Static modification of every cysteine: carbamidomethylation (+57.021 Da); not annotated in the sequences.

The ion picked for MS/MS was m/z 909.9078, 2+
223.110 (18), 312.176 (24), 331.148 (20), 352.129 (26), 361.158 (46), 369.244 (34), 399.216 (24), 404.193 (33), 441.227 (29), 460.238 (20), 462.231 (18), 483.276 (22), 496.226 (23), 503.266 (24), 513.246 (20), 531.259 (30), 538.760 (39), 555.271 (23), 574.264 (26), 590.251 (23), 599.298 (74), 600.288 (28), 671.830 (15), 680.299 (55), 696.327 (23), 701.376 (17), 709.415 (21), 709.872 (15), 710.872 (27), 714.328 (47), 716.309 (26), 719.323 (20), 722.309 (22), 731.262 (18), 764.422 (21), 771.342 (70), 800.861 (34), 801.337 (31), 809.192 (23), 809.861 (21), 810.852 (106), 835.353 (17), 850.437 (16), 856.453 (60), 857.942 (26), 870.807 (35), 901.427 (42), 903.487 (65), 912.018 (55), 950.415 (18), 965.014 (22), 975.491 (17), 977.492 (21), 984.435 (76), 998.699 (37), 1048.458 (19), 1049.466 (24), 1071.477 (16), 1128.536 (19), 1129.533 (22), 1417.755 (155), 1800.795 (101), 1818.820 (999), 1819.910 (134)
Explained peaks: 312.176 -> y(2) | 361.158 -> b(3) | 441.227 -> y(3) | 503.266 -> a(5) | 513.246 -> b(5)-H2O | 531.259 -> b(5) | 599.298 -> y(5) | 680.299 -> y(13)++ | 714.328 -> y(6) | 771.342 -> y(7) | 801.337 -> y(15)-NH3++ | 809.861 -> y(15)++ | 835.353 -> b(8) | 984.435 -> y(9) | 1048.458 -> b(10) | 1049.466 -> b(10) 13C | 1071.477 -> y(10)
Suggested sequence: SLCVACGSNVGDGTEHR (0.90)
Mods: only the fixed ones
Elemental formula: C70H115N25O28S2
Monoisotopic mass: 1817.7785 Da
Backbone bonds with an ion: 11 of 16
Source protein: Dicarboxylate transporter 1, chloroplastic (DIT1, Q9LXV3)
Protein positions: 239-255
Precursor neutral mass: 1817.801 Da

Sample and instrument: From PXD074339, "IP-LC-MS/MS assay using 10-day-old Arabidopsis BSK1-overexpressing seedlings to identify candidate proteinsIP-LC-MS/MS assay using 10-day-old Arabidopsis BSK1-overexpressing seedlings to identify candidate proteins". The origin of the sample is Arabidopsis thaliana. Conditions of this sample: material: seedlings; time: 10 days; extract: anti-GFP immunoprecipitation. Digestion: trypsin. Instrument = timsTOF Pro; fragmentation = CID.